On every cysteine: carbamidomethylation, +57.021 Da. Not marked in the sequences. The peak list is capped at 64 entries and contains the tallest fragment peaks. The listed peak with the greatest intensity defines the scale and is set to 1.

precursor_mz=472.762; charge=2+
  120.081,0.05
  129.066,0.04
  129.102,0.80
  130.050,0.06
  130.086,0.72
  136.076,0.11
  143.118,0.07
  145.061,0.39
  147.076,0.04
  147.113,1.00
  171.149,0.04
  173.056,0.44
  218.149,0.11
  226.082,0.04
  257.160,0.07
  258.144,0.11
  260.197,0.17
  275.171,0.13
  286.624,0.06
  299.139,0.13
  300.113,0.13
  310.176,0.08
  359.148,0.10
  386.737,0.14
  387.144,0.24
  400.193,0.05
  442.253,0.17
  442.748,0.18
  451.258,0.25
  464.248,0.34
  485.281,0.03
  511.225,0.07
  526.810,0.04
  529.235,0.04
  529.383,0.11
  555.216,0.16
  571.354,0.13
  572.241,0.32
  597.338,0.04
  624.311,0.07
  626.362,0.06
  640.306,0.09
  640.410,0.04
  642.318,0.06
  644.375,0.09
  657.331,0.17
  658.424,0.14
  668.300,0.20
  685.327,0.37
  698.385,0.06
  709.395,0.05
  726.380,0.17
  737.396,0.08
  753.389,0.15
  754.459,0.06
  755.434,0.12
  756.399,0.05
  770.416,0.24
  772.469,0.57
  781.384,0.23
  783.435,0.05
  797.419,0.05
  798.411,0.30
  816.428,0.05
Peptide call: [Carbamyl]-ENERLLK 90%
Mods: carbamylation on the N-terminus; Molecular formula: C39H69N13O14; Calculated mass: 943.5087 Da; Intensity explained: 67%; Bonds covered: 6 of 6; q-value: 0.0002; Precursor neutral mass: 943.509 Da
Fragment annotation: {"y1": 147.113, "y1-H2O": 129.102, "y1-NH3": 130.086, "y6": 772.469, "b1": 173.056, "a1": 145.061, "b5": 685.327, "precursor-NH3^2": 464.248, "b4": 572.241, "b6": 798.411, "a6": 770.416, "b6-NH3": 781.384, "b5-NH3": 668.300, "a5": 657.331, "y2": 260.197, "b4-NH3": 555.216, "y5": 658.424, "y6^2": 386.737, "y6-NH3": 755.434, "y4": 529.383, "b4^2": 286.624, "y6-H2O": 754.459, "NER internal": 400.193, "y5-H2O": 640.410}

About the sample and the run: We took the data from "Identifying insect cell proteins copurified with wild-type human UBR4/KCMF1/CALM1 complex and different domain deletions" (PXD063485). Organism of origin: Trichoplusia ni. The sample: strain: High Five cells; material: purified recombinant human UBR4/KCMF1/CALM1 complex with copurified insect proteins; extract: HisTrap affinity and size-exclusion purification. Proteins were cut into peptides with trypsin. Acquisition: HCD on Orbitrap Exploris 480.